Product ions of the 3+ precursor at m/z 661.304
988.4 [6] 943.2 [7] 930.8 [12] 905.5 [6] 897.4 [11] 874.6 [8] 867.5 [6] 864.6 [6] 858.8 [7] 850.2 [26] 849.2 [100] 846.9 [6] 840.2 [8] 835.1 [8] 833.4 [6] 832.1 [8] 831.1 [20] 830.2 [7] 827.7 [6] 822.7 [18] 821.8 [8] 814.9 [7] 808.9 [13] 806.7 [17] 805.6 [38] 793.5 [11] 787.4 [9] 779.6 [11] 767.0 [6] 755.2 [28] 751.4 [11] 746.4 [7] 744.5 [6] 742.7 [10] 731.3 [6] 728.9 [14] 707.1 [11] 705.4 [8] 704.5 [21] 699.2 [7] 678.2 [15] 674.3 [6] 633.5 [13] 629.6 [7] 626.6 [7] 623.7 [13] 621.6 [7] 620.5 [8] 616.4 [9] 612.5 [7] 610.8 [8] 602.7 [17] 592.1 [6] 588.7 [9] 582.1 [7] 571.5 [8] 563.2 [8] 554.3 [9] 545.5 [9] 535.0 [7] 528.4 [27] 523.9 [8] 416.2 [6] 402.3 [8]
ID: N(deam)GLSTTVFDTDQTWMHK
Confidence in the match: probable, 90%
Other contenders: NGLSTTVFDTDQ(deam)TWMHK, unlikely, 5%
Localization is not certain.
Calculated mass: 1980.8887 Da | Matched intensity: 27% | Precursor neutral mass: 1980.890 Da | Order not shown by the fragments: N1-G2, F8-D9, T10-K17
Peak annotations (best match):
523.9,y8++
674.3,b7
704.5,y11++
755.2,y12++
805.6,y13++
849.2,y14++
905.5,y15++

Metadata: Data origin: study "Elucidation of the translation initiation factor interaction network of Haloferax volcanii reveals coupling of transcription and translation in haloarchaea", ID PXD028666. The sample material stems from Haloferax volcanii. Recorded for this sample: material: cytoplasmic extract, nickel affinity eluate; extract: His6-tag co-affinity isolation, tryptic digest. The digesting enzyme was trypsin. MS2 spectra: CID, acquired on LTQ Orbitrap Velos. Fragment tolerance: 0.5 m/z.